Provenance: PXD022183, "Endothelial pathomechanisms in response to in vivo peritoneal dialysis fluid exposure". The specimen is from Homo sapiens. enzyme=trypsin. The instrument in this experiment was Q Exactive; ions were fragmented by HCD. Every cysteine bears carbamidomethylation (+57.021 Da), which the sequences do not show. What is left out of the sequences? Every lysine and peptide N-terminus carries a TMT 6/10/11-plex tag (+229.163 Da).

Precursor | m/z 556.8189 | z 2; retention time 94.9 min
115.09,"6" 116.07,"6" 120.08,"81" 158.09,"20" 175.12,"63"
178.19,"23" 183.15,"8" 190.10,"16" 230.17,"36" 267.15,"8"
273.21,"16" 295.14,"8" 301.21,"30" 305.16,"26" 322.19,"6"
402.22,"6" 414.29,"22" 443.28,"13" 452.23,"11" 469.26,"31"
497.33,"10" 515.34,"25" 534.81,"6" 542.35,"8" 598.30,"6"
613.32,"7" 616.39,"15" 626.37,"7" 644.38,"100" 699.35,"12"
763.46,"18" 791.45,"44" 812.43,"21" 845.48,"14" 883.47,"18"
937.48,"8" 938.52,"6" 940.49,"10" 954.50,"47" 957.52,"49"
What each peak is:
- 120.08: imm(F)
- 158.09: y_1-NH3
- 175.12: y_1
- 230.17: whole tag
- 267.15: internal-FF-CO
- 273.21: a_1
- 295.14: internal-FF
- 301.21: b_1
- 305.16: y_2-NH3
- 322.19: y_2
- 414.29: b_2
- 452.23: y_3-NH3
- 469.26: y_3
- 497.33: b_3-H2O
- 515.34: b_3
- 598.30: y_4
- 616.39: a_4
- 626.37: b_4-H2O
- 644.38: b_4
- 699.35: y_5
- 763.46: a_5
- 791.45: b_5
- 812.43: y_6
- 938.52: b_6
Match: ALTEFFR
How sure: almost certain, 99%
Molecular formula: C50[13C]4H82N11[15N]O13 | Precursor error: +0.3 ppm | Intensity explained: 72% | Cleavages seen: 6 of 6 | Taxon: Homo sapiens | Residues whose order the peaks leave open: none